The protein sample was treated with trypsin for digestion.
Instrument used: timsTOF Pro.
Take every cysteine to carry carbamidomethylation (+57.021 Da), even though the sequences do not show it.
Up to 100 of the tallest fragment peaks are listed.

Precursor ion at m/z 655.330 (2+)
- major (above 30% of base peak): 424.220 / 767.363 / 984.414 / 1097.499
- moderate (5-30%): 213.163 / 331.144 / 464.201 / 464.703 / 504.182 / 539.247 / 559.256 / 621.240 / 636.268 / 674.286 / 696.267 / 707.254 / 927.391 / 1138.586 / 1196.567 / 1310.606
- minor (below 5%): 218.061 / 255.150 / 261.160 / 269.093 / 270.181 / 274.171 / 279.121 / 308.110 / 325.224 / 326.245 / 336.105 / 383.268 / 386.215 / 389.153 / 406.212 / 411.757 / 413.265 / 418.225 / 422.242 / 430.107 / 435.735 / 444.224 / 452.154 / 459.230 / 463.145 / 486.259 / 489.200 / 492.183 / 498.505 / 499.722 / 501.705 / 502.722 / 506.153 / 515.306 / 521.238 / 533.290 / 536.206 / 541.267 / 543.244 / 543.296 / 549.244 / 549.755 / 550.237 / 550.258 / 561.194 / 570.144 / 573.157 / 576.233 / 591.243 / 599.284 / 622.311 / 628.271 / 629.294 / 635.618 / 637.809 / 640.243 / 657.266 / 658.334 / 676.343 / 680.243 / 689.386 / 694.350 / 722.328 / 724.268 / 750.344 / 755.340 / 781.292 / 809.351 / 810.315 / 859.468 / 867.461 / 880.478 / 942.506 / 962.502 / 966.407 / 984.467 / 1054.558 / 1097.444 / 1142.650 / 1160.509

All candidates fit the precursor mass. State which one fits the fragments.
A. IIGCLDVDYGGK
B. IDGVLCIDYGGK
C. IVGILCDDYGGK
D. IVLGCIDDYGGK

Select D (IVLGCIDDYGGK). Matched b and y ions stand at 5 for A, 6 for B, 11 for C and 14 for D.

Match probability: 0.99
Peak assignments: b2 = 213.163, GC internal = 218.061, y3 = 261.160, VLG internal = 270.181, b3 = 326.245, LGC internal = 331.144, b4 = 383.268, CID internal = 389.153, y4-H2O = 406.212, y4 = 424.220, y8^2+ = 464.201, CIDD internal = 504.182, a5 = 515.306, y5-H2O = 521.238, y5 = 539.247, b5 = 543.296, y10^2+ = 549.244, y6-H2O = 636.268, y7-NH3 = 750.344, y7 = 767.363, y8 = 927.391, y9-H2O = 966.407, y9 = 984.414, y10 = 1097.499, y11 = 1196.567